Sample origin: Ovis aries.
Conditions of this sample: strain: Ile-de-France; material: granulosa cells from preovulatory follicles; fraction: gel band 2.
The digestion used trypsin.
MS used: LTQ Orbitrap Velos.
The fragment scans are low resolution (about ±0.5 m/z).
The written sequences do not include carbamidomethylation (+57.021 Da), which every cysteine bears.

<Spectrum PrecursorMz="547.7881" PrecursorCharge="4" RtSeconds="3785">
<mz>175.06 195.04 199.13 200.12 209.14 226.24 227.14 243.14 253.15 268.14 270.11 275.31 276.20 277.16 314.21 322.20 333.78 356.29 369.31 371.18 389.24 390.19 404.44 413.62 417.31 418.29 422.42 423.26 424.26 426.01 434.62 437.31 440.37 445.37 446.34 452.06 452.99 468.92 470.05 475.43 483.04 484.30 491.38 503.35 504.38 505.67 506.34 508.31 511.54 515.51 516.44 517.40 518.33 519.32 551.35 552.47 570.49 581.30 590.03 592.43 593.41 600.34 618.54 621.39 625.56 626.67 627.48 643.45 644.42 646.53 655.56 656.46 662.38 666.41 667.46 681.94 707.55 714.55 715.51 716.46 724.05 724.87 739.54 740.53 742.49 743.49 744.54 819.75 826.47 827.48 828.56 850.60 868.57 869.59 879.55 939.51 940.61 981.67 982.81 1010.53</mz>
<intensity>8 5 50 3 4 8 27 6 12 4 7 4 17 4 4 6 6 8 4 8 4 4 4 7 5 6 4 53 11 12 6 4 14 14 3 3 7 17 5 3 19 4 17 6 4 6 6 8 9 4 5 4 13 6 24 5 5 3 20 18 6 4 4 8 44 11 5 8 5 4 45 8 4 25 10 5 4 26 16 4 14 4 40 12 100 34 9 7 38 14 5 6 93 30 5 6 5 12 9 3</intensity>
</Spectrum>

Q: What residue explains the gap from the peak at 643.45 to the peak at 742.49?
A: A gap of 99.04 fits valine (V), residue mass 99.07.

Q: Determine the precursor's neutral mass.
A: First m/z − 1.00728, then × 4: 2187.123 Da.

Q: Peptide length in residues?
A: Residues: 18.

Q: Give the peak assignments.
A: y1+ +R = 175.06, y2+ +T = 276.20, y3+ +F = 423.26, y4+ +K = 551.35, y5+ +D = 666.41, y6+ +C = 826.47, y7+ +I = 939.51, y8+ +A = 1010.53, y11++ +GLE = 655.56, y12++ +H = 724.05, y12+++ = 483.04, b3+ +LRF = 417.31, b5+ +EP = 643.45, b6+ +V = 742.49, b7+ +H = 879.55, b7++ = 440.37, b8++ +G = 468.92, b10++ +LE = 590.03, b11++ +A = 625.56, b12++ +I = 681.94, b13+++ +C = 508.31, b2-NH3+ = 253.15, a4+ = 518.33, y3+ isotope = 424.26, y4+ isotope = 552.47, y5+ isotope = 667.46, b6+ isotope = 743.49, y6+ isotope = 827.48

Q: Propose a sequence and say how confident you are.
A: LRFEPVHGLEAICDKFTR
How sure: 0.99

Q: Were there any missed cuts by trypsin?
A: 2 missed: after R2 and K15.

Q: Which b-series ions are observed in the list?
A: b3, b5, b6, b7, b8, b10, b11, b12 and b13.

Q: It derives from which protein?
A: Delta(24)-sterol reductase (JEQ12_000378, A0A6P3DYB3), residues 240 to 257 (shared; other genes: 1).